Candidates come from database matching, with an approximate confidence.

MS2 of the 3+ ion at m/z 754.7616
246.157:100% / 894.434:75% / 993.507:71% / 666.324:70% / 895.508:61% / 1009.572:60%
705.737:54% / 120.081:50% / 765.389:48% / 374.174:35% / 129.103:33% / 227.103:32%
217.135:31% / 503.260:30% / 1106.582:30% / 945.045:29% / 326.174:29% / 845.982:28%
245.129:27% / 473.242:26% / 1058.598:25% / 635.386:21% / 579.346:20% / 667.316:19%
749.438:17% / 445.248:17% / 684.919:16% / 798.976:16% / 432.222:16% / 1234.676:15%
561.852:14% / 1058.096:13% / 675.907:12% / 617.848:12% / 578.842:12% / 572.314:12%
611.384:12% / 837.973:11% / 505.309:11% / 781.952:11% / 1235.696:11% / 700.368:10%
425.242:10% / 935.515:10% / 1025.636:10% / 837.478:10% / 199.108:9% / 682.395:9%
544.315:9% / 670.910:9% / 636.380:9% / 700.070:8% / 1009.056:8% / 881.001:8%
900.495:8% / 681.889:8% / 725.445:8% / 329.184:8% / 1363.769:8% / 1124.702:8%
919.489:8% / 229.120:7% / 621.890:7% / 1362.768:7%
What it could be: {"FPEVVNTVKKIIEVYAADAR": "99%"}
Monoisotopic mass: 2261.2420 Da | Explained intensity: 70% | Bond coverage: 11 of 19 | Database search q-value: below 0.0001 | Source protein: Dissimilatory-type sulfite reductase subunit beta (dsrB, A0A6N7IRC3) | Location: 313-332 | Observed mass: 2261.263 Da
Matched peaks:
246.157:100% = y2 / 894.434:75% = y8 / 993.507:71% = n/a / 666.324:70% = y6 / 895.508:61% = y16(2+) / 1009.572:60% = y18(2+)
705.737:54% = y19(3+) / 120.081:50% = imm F / 765.389:48% = y7 / 374.174:35% = b3 / 129.103:33% = n/a / 227.103:32% = internal PE
217.135:31% = a2 / 503.260:30% = y5 / 1106.582:30% = n/a / 945.045:29% = y17(2+) / 326.174:29% = internal PEV / 845.982:28% = y15(2+)
245.129:27% = b2 / 473.242:26% = b4 / 1058.598:25% = y19(2+)+i / 635.386:21% = n/a / 579.346:20% = n/a / 667.316:19% = n/a
749.438:17% = b13(2+) / 445.248:17% = a4 / 684.919:16% = b12(2+) / 798.976:16% = b14(2+) / 432.222:16% = y4 / 1234.676:15% = n/a
561.852:14% = n/a / 1058.096:13% = y19(2+) / 675.907:12% = b12-18(2+) / 617.848:12% = n/a / 578.842:12% = n/a / 572.314:12% = b5
611.384:12% = n/a / 837.973:11% = y15-17(2+)+i / 505.309:11% = n/a / 781.952:11% = n/a / 1235.696:11% = n/a / 700.368:10% = n/a
425.242:10% = internal PEVV / 935.515:10% = n/a / 1025.636:10% = n/a / 837.478:10% = y15-17(2+) / 199.108:9% = internal PE-28 / 682.395:9% = n/a
544.315:9% = a5 / 670.910:9% = n/a / 636.380:9% = n/a / 700.070:8% = n/a / 1009.056:8% = b18(2+) / 881.001:8% = n/a
900.495:8% = n/a / 681.889:8% = n/a / 725.445:8% = n/a / 329.184:8% = n/a / 1363.769:8% = n/a / 1124.702:8% = n/a
919.489:8% = n/a / 229.120:7% = internal EV / 621.890:7% = n/a / 1362.768:7% = n/a

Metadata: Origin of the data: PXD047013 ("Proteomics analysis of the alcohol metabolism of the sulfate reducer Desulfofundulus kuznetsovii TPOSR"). Sample from Desulfofundulus sp. TPOSR. The peptides result from digestion with trypsin. The peptide ions were fragmented by HCD; the mass spectrometer was Orbitrap Exploris 480.